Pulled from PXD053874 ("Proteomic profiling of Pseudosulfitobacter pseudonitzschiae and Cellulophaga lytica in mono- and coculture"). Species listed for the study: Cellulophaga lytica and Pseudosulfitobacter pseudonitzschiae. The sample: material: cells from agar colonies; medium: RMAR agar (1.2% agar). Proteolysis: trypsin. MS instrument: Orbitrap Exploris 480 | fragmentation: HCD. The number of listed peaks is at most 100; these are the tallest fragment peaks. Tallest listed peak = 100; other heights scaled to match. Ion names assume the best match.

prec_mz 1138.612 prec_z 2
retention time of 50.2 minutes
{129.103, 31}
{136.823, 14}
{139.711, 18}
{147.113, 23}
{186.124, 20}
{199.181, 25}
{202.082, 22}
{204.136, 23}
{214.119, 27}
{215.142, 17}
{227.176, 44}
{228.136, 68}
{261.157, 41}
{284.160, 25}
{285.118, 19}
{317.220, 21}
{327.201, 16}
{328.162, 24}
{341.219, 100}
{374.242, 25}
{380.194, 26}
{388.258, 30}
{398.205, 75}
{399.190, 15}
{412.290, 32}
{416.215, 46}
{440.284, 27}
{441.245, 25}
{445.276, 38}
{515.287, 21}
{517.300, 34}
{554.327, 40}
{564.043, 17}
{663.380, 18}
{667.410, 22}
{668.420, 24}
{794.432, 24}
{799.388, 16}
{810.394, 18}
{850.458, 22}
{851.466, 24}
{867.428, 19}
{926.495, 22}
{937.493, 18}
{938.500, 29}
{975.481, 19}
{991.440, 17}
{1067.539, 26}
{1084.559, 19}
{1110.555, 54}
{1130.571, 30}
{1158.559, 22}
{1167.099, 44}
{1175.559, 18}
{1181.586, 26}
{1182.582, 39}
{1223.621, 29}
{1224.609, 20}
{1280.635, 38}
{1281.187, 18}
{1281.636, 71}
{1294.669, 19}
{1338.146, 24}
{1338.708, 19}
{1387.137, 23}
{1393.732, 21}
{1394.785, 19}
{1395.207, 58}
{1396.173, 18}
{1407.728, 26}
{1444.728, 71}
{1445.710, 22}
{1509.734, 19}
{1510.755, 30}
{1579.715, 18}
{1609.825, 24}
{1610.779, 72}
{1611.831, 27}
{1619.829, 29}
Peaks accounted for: 129.103 is y1-H2O | 147.113 is y1 | 186.124 is y2-H2O | 199.181 is a2 | 204.136 is y2 | 227.176 is b2 | 317.220 is y3 | 327.201 is INV internal | 328.162 is NVN internal | 341.219 is b3 | 388.258 is y4 | 440.284 is b4 | 441.245 is INVN internal | 517.300 is y5 | 554.327 is b5 | 667.410 is b6 | 850.458 is y8 | 851.466 is y8 isotope | 937.493 is y9 | 1181.586 is y11 | 1280.635 is y12 | 1393.732 is y13 | 1609.825 is y15
Interpretation: LINVNITDIVDESGYIEALGK
Est. probability: 0.99
Elemental formula: C101H166N24O35
Monoisotopic mass: 2275.1947 Da
Backbone bonds with an ion: 15 of 20
Protein: Band 7 protein (Celly_1033, F0REQ7)
Organism: Cellulophaga lytica
Order taken from the database: T7-D8, D11-E12, G14-I16
Another precursor seems to contribute: INSTLVNNDILGTLTNNPDQKLEDMFAAINK, charge 3, m/z 1139.59; its peaks: 228.136 is b2 | 261.157 is y2 | 374.242 is y3 | 416.215 is b4 | 445.276 is y4 | 663.380 is y6 | 1407.728 is y12